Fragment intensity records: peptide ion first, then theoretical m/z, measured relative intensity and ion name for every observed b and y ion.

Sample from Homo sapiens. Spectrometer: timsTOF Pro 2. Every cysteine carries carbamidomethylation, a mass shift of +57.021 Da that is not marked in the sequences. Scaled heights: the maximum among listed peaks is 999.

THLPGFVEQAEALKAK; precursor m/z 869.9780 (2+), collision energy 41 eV
239.114=241 = b2
346.245=261 = y3
352.198=999 = b3
459.329=285 = y4
506.272=239 = b5
530.366=52 = y5
653.341=269 = b6
659.409=167 = y6
730.446=220 = y7
752.409=178 = b7
858.504=176 = y8
987.547=145 = y9
1086.615=82 = y10
1209.590=211 = b11
1233.684=173 = y11
1280.627=115 = b12
1290.705=241 = y12
1387.758=403 = y13
1393.711=107 = b13
1500.842=118 = y14

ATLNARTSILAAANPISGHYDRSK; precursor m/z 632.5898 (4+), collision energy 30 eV
390.246=101 = y3
400.219=109 = b4
403.201=57 = y6^2
408.222=266 = b8^2
431.712=73 = y7^2
464.764=262 = b9^2
475.228=228 = y8^2
505.273=33 = y4
521.306=156 = b10^2
531.770=102 = y9^2
556.825=239 = b11^2
580.296=903 = y10^2
592.343=207 = b12^2
627.357=70 = b6
637.318=432 = y11^2
668.336=51 = y5
672.836=735 = y12^2
708.355=922 = y13^2
728.405=160 = b7
733.410=70 = b15^2
743.873=999 = y14^2
800.416=552 = y15^2
805.395=95 = y6
815.437=405 = b8
833.468=75 = b17^2
856.958=81 = y16^2
862.417=166 = y7
900.474=73 = y17^2
928.521=840 = b9
930.508=171 = b19^2
949.449=297 = y8
950.997=124 = y18^2
1041.605=79 = b10
1062.533=100 = y9
1064.567=105 = y20^2
1112.642=88 = b11
1159.585=100 = y10
1183.679=68 = b12
1254.716=80 = b13
1273.628=68 = y11
1344.666=41 = y12
1368.759=86 = b14

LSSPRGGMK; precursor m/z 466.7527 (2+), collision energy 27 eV
278.153=171 = y2
392.196=602 = y4
541.309=534 = b5
645.350=616 = y6
655.352=678 = b7
732.382=342 = y7
786.393=828 = b8
819.414=999 = y8

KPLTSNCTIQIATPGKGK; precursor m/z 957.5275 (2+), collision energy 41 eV
339.239=103 = b3
486.303=678 = y5
587.351=425 = y6
658.388=471 = y7
771.472=850 = y8
801.392=999 = b7
1327.704=562 = b12

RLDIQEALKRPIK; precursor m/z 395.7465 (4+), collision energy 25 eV
270.192=427 = b2
357.250=215 = y3
377.769=520 = y6^2
385.219=999 = b3
413.287=482 = y7^2
477.808=559 = y8^2
498.303=437 = b4
513.351=354 = y4
534.314=430 = b9^2
541.838=381 = y9^2
598.380=420 = y10^2
626.362=819 = b5
641.446=135 = y5
660.891=427 = b11^2
754.530=108 = y6
825.567=156 = y7
954.609=101 = y8

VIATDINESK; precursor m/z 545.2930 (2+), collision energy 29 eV
213.160=358 = b2
234.145=230 = y2
284.197=322 = b3
363.187=230 = y3
385.245=218 = b4
477.230=373 = y4
590.314=340 = y5
705.341=224 = y6
806.389=504 = y7
877.426=999 = y8
990.510=224 = y9

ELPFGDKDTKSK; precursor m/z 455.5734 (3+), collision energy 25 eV
439.733=349 = y8^2
463.287=27 = y4
513.267=269 = y9^2
561.793=999 = y10^2
578.314=140 = y5
618.335=178 = y11^2
706.409=133 = y6
878.458=167 = y8
902.425=110 = b8
1003.473=140 = b9
1025.526=91 = y9

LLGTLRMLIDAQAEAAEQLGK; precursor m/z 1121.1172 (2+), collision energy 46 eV
445.277=999 = y4
574.320=682 = y5
716.394=695 = y7
1011.638=792 = b9
1115.569=231 = y11
1197.702=146 = b11
1525.841=122 = b14

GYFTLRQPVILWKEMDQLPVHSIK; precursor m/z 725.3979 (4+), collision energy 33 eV
260.197=342 = y2
340.708=839 = y6^2
347.229=213 = y3
368.160=243 = b3
433.730=388 = b7^2
461.279=566 = y8^2
469.208=680 = b4
482.256=429 = b8^2
484.288=403 = y4
531.790=422 = b9^2
583.356=251 = y5
588.332=376 = b10^2
644.874=509 = b11^2
680.409=999 = y6
712.882=505 = y12^2
737.914=388 = b12^2
738.393=300 = b6
793.493=369 = y7
801.961=361 = b13^2
805.922=251 = y13^2
862.464=403 = y14^2
866.452=444 = b7
919.006=437 = y15^2
921.552=296 = y8
963.505=311 = b8
968.540=425 = y16^2
989.516=585 = b16^2
1017.066=509 = y17^2
1036.579=198 = y9
1053.546=684 = b17^2
1062.573=296 = b9
1110.088=391 = b18^2
1167.619=273 = y10
1175.657=171 = b10
1208.148=205 = b20^2
1288.741=91 = b11
1296.662=277 = y11
1424.757=281 = y12